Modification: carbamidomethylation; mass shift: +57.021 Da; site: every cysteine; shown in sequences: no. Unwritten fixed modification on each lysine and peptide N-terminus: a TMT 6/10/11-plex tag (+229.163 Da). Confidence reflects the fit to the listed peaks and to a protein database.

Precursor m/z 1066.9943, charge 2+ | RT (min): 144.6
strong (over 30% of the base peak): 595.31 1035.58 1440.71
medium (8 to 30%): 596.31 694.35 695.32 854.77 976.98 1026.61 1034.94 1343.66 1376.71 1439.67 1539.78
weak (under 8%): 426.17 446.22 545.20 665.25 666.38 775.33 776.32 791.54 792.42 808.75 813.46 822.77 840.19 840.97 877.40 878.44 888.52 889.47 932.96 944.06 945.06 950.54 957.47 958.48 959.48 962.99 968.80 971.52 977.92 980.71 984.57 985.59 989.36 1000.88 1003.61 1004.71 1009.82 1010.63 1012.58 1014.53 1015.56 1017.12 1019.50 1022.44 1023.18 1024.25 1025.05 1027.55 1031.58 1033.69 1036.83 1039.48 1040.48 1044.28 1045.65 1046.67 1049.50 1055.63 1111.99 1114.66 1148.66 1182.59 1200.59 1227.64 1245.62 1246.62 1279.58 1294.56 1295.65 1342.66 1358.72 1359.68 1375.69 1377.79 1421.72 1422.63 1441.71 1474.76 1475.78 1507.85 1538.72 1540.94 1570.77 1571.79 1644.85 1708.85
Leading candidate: SYDVPPPPM(ox)EPDHPFY
Certainty: 0.90
Close rivals: SYDVPPPP(ox)MEPDHPFY (0.10)
The fragments leave the site open.
Calculated monoisotopic mass: 2131.9764 Da
Share of listed intensity explained: 31%
Species: Mus musculus
Measured neutral mass: 2131.974 Da
Peptide ends: one end was not made by the enzyme
Residues whose order the peaks leave open: S1-D3, P8-E10, P11-D12, P14-Y16
Matched peaks (top candidate): 426.17 is y3 | 545.20 is y4-H2O | 595.31 is b3 | 596.31 is b3 isotope | 666.38 is a4 | 694.35 is b4 | 695.32 is b4 isotope | 775.33 is y6 | 791.54 is b5 | 792.42 is b5 isotope | 854.77 is b13²⁺ | 888.52 is b6 | 957.47 is a7 | 985.59 is b7 | 1245.62 is y10 | 1342.66 is y11 | 1358.72 is b10 | 1439.67 is y12 | 1538.72 is y13 | 1570.77 is b12

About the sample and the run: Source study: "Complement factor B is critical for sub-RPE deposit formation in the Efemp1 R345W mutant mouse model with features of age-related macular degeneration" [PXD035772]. Source species: Mus musculus. The enzyme used for digestion was trypsin. Fragment spectra were generated by CID and measured on Orbitrap Fusion Lumos. Fragments were measured at unit resolution, so match them within 0.5 m/z.